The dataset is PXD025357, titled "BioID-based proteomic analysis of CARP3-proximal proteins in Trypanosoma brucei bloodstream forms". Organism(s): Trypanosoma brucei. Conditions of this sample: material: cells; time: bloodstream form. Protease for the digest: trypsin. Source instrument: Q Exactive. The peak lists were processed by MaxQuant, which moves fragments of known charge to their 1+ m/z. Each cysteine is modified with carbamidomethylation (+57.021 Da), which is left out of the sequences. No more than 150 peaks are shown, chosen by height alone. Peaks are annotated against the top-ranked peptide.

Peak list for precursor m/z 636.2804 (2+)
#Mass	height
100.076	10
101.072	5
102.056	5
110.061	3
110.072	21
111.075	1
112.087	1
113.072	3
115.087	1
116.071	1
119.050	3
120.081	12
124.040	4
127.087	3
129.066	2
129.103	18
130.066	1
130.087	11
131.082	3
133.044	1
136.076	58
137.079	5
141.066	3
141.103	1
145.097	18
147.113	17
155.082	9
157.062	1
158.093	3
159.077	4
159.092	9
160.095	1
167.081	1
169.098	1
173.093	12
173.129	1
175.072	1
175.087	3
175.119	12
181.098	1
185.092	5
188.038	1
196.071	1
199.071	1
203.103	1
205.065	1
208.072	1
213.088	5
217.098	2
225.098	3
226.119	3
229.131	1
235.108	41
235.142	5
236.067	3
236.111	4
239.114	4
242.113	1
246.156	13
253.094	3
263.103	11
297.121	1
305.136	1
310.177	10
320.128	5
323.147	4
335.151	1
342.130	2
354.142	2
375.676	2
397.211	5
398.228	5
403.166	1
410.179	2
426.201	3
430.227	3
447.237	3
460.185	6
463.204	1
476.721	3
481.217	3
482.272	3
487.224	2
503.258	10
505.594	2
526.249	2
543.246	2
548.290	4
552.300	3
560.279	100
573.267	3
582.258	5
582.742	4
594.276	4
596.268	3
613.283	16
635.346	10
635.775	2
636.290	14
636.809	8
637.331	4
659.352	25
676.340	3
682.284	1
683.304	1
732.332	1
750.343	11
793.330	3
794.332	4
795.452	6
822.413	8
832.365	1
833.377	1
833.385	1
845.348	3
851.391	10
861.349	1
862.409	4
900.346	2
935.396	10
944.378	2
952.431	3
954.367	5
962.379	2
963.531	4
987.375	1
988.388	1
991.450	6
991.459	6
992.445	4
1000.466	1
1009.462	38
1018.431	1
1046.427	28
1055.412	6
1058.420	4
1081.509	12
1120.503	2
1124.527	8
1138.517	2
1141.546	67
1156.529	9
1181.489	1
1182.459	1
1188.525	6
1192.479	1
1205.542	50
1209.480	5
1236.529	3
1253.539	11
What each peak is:
y1+	147.113
y2+	310.177
y3+	397.211
y4+	526.249
y5+	613.283
y6+	750.343
y6++	375.676
y7+	851.391
y7++	426.201
y8+	952.431
y8++	476.721
y9+	1009.462
y10+	1156.529
b2+	263.103
b3+	320.128
b9+	962.379
y1-H2O+	129.103
y1-NH3+	130.087
y6-H2O+	732.332
y7-H2O+	833.377
y9-H2O+	991.450
y10-H2O+	1138.517
b4-H2O+	403.166
b9-H2O+	944.378
a2+	235.108
int HSE	354.142
imm(E)	102.056
imm(H)	110.072
imm(F)	120.081
imm(Y)	136.076
imm(H) M+1	111.075
imm(Y) M+1	137.079
a2+ M+1	236.111
y9-H2O+ M+1	992.445
Possible sequences:
#1 DFGTTHSESYK 0.99
Modifications: none | Calculated monoisotopic mass: 1270.5466 Da | Explained intensity: 33% | Bond coverage: 10 of 10 | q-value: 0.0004 | Residues whose order the peaks leave open: none